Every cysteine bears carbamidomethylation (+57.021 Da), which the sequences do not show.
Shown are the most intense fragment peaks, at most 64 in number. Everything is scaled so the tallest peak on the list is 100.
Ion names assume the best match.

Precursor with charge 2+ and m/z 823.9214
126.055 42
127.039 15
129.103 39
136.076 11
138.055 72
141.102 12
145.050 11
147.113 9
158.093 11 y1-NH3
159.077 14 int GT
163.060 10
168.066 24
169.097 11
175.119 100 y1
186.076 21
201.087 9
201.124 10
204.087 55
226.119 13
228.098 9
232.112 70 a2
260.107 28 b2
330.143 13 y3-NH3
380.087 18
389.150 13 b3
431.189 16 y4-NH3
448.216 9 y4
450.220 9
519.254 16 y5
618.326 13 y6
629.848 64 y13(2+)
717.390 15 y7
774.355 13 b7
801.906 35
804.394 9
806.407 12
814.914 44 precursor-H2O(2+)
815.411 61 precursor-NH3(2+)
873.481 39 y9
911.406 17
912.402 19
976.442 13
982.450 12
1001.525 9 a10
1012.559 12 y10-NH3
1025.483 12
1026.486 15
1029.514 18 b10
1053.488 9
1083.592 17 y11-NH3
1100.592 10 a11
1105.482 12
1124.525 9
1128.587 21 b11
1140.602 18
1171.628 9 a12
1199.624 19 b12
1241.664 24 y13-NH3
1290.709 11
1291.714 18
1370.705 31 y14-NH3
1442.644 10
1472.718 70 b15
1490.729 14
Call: CVEGTARGVVVATGDR (prob. 0.99)
Calculated monoisotopic mass: 1645.8206 Da; Precursor error: +4.6 ppm; Cleavages seen: 8 of 15; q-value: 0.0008; Residues the ladder does not order: C1-V2, G4-R7, G8-V9, T13-D15

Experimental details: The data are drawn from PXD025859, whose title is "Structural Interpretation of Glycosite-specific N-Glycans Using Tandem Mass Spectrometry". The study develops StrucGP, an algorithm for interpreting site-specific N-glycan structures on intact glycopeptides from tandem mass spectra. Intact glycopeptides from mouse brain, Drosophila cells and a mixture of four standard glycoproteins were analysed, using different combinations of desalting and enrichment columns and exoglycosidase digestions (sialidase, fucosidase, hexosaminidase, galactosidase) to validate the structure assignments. Sample details: organism: Mus musculus; material: brain; treatment: untreated; extract: MAX glycopeptide enrichment. The protein sample was treated with trypsin for digestion. The instrument was Orbitrap Fusion Lumos, and the fragmentation method was HCD.